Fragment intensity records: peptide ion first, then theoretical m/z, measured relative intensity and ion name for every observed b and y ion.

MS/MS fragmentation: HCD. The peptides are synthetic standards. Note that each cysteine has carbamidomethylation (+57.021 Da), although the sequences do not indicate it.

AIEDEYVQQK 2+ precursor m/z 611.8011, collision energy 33
147.1128 23 y1
185.1284 85 b2
275.1714 36 y2
314.1711 5 b3
403.2299 51 y3
429.1980 6 b4
502.2984 60 y4
558.2406 5 b5
665.3617 53 y5
794.4043 33 y6
909.4312 66 y7
1038.4739 100 y8

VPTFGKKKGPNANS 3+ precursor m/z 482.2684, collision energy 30
106.0499 11 y1
197.1284 6 b2
220.0928 4 y2
408.2221 2 y8 2+
500.7803 2 y10 2+
559.2471 2 y6
574.3146 12 y11 2+
613.3562 5 b12 2+
624.8384 36 y12 2+
670.3777 9 b13 2+
673.3647 100 y13 2+
687.3420 3 y7
815.4370 3 y8
1000.5534 2 y10

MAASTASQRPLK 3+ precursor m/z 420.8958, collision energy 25
147.1128 5 y1
203.0849 18 b2
274.1220 3 b3
357.2496 3 y3
364.7243 1 y6 2+
400.2429 4 y7 2+
450.7667 13 y8 2+
494.2827 32 y9 2+
513.3508 3 y4
529.8013 91 y10 2+
565.3198 100 y11 2+
641.4093 4 y5
728.4413 13 y6
799.4785 10 y7
900.5261 5 y8
987.5582 3 y9